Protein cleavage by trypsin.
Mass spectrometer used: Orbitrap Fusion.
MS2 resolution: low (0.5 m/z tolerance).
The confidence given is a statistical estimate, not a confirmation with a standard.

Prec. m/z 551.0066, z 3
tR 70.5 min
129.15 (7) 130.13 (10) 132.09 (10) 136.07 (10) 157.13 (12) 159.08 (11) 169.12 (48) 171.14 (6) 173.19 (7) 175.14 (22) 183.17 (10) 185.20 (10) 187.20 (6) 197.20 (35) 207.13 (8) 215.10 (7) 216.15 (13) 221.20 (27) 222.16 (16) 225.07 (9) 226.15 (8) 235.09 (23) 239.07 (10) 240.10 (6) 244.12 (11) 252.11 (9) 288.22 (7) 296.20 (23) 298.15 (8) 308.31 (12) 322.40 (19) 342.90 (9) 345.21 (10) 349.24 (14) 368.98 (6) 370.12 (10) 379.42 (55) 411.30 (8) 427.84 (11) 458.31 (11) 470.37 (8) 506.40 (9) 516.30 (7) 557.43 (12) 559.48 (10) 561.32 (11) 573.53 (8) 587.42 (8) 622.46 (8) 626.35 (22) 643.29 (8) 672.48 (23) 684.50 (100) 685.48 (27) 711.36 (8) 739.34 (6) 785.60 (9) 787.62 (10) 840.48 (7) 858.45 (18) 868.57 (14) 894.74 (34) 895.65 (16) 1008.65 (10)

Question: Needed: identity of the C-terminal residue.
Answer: It is arginine (R).

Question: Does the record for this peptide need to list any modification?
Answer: No modifications to list.

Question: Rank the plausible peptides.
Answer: PVVLPHNPIPTVLVR
Reliability: 99%

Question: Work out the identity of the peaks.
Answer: [(157.13, "y1-H2O"), (169.12, "a2"), (175.14, "y1"), (197.20, "b2"), (296.20, "b3"), (322.40, "b6^2"), (342.90, "y6^2"), (379.42, "b7^2"), (427.84, "b8^2"), (506.40, "b5"), (573.53, "y10^2"), (587.42, "y5"), (684.50, "y6"), (685.48, "y6+i"), (894.74, "y8"), (895.65, "y8+i"), (1008.65, "y9")]

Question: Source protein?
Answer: Hydrolase, alpha/beta fold LipV (lipV, I7FA07), residues 190 to 204 (shared; other genes: 1).